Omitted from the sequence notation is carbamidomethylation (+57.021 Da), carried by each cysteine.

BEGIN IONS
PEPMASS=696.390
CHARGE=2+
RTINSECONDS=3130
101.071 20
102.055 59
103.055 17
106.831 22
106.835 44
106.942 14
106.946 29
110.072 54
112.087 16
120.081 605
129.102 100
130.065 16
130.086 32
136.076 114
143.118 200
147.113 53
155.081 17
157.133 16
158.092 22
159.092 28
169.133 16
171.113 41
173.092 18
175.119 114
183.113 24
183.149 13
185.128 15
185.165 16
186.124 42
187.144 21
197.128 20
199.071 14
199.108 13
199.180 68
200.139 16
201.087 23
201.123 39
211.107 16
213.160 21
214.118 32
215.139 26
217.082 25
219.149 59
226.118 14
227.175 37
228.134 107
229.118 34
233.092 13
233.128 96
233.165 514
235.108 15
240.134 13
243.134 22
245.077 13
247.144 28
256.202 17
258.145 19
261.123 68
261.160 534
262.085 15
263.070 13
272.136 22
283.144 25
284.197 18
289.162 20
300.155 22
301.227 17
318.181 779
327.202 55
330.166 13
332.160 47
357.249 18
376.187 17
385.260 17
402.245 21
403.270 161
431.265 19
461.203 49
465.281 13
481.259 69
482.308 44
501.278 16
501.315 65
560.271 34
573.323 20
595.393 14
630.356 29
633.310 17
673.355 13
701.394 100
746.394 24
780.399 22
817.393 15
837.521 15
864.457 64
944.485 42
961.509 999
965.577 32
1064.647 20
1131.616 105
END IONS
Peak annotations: 175.119 is y1, 289.162 is y2, 402.245 is y3, 501.315 is y4, 630.356 is y5, 701.394 is y6, 864.457 is y7, 961.509 is y8, 481.259 is y8^2, 1131.616 is y10, 261.160 is b2, 318.181 is b3, 431.265 is b4, 158.092 is y1-17, 272.136 is y2-17, 944.485 is y8-17, 233.165 is a2, 403.270 is a4, 143.118 is int(LG-28), 171.113 is int(LG), 173.092 is int(AE-28), 185.165 is int(VL-28), 200.139 is int(LN-28), 201.087 is int(AE), 201.123 is int(EV-28), 211.107 is int(EV-18), 213.160 is int(VL), 228.134 is int(LN), 229.118 is int(EV), 233.128 is int(PY-28), 235.108 is int(YA), 261.123 is int(PY), 284.197 is int(LGI), 300.155 is int(AEV), 327.202 is int(VLN), 332.160 is int(PYA), 461.203 is int(PYAE), 560.271 is int(PYAEV), 673.355 is int(PYAEVL), 102.055 is Imm-E, 112.087 is Imm-R-17, 120.081 is Imm-F, 136.076 is Imm-Y
First choice: FLGIPYAEVLNR
Probability correct: 99%
PTMs: none
Elemental formula: C66H102N16O17
Share of listed intensity explained: 79%
Backbone bonds with an ion: 10 of 11
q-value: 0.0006
Species: Coprothermobacter proteolyticus
Order not shown by the fragments: F1-L2

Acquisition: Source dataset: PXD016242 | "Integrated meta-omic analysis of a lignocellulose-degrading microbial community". Cells separated from substrate by centrifugation, bead-beating lysis, SDS-PAGE with each lane cut into 16 slices, in-gel trypsin digestion, C18 desalting; nanoLC-MS/MS on Q Exactive, 90 min gradient, data-dependent top-10, label-free quantification. Experimental condition: organism: SEM1b microbial consortium (Ruminiclostridium thermocellum, Coprothermobacter proteolyticus, Methanothermobacter thermautotrophicus and others); material: cells from culture; medium: spruce cellulose medium; time: 23 h. Digestion enzyme: trypsin. Measured on Q Exactive (HCD).